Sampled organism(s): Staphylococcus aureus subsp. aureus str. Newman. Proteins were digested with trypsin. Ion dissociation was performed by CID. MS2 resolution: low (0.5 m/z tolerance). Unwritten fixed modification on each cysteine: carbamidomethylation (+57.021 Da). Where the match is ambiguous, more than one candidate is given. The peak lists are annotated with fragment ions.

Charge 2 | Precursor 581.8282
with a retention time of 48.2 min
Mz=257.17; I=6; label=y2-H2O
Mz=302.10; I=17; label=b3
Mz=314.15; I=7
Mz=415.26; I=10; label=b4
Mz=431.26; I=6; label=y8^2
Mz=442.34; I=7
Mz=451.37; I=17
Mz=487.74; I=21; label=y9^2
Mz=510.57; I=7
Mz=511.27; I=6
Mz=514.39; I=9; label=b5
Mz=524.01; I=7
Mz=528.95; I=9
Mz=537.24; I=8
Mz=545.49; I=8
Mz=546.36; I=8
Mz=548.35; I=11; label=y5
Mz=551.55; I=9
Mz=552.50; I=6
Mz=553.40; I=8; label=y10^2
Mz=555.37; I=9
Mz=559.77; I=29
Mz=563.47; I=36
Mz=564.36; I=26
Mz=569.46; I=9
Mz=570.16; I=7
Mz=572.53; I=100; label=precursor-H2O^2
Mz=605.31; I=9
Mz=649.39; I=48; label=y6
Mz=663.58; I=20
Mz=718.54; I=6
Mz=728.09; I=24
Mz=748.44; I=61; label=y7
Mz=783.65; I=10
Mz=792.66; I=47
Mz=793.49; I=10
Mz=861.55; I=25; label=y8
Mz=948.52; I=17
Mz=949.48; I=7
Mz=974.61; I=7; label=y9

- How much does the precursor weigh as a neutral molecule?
  By the relation M = (m/z − 1.00728) × 2, M is 1161.642 Da.

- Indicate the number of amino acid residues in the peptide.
  Number of residues: 11.

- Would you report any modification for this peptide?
  No modification to report.

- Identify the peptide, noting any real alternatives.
  GMLLVTTDGKK (99%)

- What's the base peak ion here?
  At m/z 572.53: precursor-H2O^2, corresponding to the whole peptide after loss of water.

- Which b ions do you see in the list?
  b3, b4 and b5.

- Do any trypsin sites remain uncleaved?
  It contains 1, located after K10.